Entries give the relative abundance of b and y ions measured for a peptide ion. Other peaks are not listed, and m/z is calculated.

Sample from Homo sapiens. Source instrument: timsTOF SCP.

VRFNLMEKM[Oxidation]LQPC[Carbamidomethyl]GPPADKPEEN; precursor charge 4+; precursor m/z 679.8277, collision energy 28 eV
```text
450.209 73 = y8++
488.199 18 = y4
498.735 62 = y9++
509.779 81 = b8++
517.288 38 = b4
527.246 47 = y10++
616.294 47 = y5
630.372 10 = b5
639.839 59 = b10++
655.788 49 = y12++
703.868 100 = b11++
731.321 83 = y6
752.394 20 = b12++
860.920 42 = b14++
899.411 33 = y8
996.463 21 = y9
1053.485 12 = y10
1278.670 8 = b10
```

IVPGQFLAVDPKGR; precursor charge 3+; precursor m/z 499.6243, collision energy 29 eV
```text
229.148 49 = y4++
360.235 42 = y3
457.288 100 = y4
501.790 74 = y9++
572.315 24 = y5
671.383 41 = y6
742.421 20 = y7
855.505 64 = y8
1002.573 11 = y9
```

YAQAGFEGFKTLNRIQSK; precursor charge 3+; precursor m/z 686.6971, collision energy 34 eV
```text
234.145 14 = y2
235.108 56 = b2
362.203 15 = y3
363.166 66 = b3
434.203 20 = b4
475.287 13 = y4
480.285 6 = y8++
491.225 21 = b5
544.333 13 = y9++
617.867 11 = y10++
631.389 13 = y5
638.293 9 = b6
646.378 34 = y11++
710.899 32 = y12++
745.432 11 = y6
784.433 34 = y13++
792.402 17 = b14++
812.944 82 = y14++
848.462 100 = y15++
848.944 8 = b15++
858.516 16 = y7
912.492 97 = y16++
912.973 18 = b16++
948.010 21 = y17++
959.563 28 = y8
1087.658 18 = y9
1234.727 7 = y10
1291.748 8 = y11
1420.791 6 = y12
1567.859 4 = y13
```

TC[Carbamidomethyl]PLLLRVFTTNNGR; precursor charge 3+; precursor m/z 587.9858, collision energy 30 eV
```text
262.086 78 = b2
561.274 87 = y5
645.867 93 = y11++
662.322 41 = y6
698.391 51 = b6
702.410 68 = y12++
750.936 100 = y13++
809.390 83 = y7
830.951 87 = y14++
908.458 29 = y8
```

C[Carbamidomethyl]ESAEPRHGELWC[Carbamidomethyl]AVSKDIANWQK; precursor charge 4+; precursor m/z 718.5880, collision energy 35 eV
```text
275.171 79 = y2
290.081 95 = b2
377.113 84 = b3
448.150 71 = b4
461.251 86 = y3
575.294 59 = y4
577.192 36 = b5
577.238 97 = b10++
630.341 100 = y11++
633.780 51 = b11++
646.331 47 = y5
710.356 57 = y12++
759.415 59 = y6
842.354 48 = b14++
874.442 93 = y7
935.404 60 = b16++
1002.537 30 = y8
1021.499 26 = y17++
1089.569 28 = y9
```

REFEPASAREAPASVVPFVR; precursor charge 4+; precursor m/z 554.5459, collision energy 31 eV
```text
330.161 75 = b5++
486.287 52 = y9++
518.309 100 = y4
562.262 28 = b4
617.377 37 = y5
622.805 36 = b11++
706.849 39 = b13++
750.365 70 = b14++
```

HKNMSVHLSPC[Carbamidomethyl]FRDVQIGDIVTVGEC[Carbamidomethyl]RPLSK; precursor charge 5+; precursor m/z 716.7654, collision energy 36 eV
```text
234.145 33 = y2
256.126 63 = b4++
266.161 24 = b2
349.176 62 = b6++
380.204 62 = b3
380.710 69 = y6++
417.706 100 = b7++
444.282 44 = y4
445.232 77 = y7++
473.742 56 = y8++
474.248 27 = b8++
511.245 47 = b4
517.764 54 = b9++
523.277 40 = y9++
573.800 57 = y10++
598.277 35 = b5
623.335 47 = y11++
646.305 27 = b11++
679.877 63 = y12++
697.345 48 = b6
719.840 44 = b12++
737.390 52 = y13++
760.413 27 = y6
822.443 56 = y15++
834.404 33 = b7
855.404 66 = b14++
886.472 19 = y16++
889.456 44 = y7
936.006 52 = y17++
946.477 98 = y8
947.488 74 = b8
1034.520 28 = b9
1045.546 30 = y9
1111.533 18 = b19++
1146.594 31 = y10
```

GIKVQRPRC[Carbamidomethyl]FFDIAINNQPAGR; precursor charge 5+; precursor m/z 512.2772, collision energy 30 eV
```text
303.178 71 = y3
398.276 24 = b4
400.230 37 = y4
548.314 100 = b9++
621.848 82 = b10++
752.896 92 = b12++
809.438 54 = b13++
844.956 55 = b14++
```

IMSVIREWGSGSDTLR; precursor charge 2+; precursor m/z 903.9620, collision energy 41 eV
```text
332.164 67 = b3
389.251 100 = y3
544.316 10 = b5
648.331 42 = y6
792.385 47 = y8
829.460 54 = b7
```

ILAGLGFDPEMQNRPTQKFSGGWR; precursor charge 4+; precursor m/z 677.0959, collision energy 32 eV
```text
227.175 41 = b2
298.213 83 = b3
355.234 100 = b4
418.220 34 = y3
468.318 32 = b5
475.241 92 = y4
562.273 91 = y5
660.352 29 = y11++
672.408 38 = b7
709.342 32 = y6
717.373 65 = y12++
781.403 87 = y13++
787.435 73 = b8
837.437 42 = y7
846.923 60 = y14++
911.444 95 = y15++
959.971 45 = y16++
965.495 39 = y8
1017.484 63 = y17++
1119.529 37 = y19++
```

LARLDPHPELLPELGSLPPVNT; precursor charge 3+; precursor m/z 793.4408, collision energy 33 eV
```text
402.230 47 = b7++
430.230 56 = y4
515.277 98 = b9++
527.282 66 = y5
569.341 100 = b5
571.819 78 = b10++
628.362 79 = b11++
741.409 51 = b13++
803.452 40 = b7
869.978 82 = b16++
926.520 74 = b17++
1142.632 89 = b10
```